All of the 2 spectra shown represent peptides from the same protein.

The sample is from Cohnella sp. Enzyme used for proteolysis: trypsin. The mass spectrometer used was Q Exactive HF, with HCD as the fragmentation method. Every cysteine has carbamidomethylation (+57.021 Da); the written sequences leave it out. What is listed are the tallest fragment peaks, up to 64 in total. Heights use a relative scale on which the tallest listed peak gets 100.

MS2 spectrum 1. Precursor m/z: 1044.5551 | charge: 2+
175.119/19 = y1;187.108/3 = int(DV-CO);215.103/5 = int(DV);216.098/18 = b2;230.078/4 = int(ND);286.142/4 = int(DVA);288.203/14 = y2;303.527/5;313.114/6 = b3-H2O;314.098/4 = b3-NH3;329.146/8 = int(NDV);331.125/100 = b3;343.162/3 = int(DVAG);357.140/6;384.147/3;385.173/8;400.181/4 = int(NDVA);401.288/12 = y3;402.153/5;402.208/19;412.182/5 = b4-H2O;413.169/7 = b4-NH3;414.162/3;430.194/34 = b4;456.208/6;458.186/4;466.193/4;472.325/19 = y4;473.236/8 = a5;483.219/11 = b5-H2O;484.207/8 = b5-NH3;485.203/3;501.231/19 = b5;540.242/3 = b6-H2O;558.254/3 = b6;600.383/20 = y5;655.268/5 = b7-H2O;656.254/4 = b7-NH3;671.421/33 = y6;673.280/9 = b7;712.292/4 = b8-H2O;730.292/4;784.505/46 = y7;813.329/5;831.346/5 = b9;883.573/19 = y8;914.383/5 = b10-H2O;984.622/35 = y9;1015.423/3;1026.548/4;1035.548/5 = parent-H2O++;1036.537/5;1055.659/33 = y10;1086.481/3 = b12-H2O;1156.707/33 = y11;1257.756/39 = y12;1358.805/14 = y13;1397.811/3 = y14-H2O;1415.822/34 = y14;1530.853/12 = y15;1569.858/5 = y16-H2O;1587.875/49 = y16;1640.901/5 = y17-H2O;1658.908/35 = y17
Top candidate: TNDVAGDGTTTATVLAQAIIR
Confidence: 0.99

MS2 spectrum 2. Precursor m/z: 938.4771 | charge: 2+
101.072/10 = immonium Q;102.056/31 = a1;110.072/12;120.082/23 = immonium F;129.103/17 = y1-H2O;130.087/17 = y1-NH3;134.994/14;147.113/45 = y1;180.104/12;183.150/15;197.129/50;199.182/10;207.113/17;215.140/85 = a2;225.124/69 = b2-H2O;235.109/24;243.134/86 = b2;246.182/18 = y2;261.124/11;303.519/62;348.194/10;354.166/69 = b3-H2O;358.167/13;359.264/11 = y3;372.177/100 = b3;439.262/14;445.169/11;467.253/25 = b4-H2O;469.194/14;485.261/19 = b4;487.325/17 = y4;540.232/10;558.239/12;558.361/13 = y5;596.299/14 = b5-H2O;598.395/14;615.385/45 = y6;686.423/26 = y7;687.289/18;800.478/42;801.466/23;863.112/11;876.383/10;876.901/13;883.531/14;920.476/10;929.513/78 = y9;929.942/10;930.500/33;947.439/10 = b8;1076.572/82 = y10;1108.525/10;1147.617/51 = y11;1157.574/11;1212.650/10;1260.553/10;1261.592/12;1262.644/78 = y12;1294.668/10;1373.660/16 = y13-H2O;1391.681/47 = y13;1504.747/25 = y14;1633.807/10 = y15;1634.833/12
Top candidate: EIELEDAFENAGAQLVK
Confidence: 0.99

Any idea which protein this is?
Chaperonin GroEL (groL, A0ABT6TC91, Cohnella hashimotonis).

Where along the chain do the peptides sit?
EIELEDAFENAGAQLVK (58-74), TNDVAGDGTTTATVLAQAIIR (80-100).

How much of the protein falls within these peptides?
Covered residues: 38/544 (7%).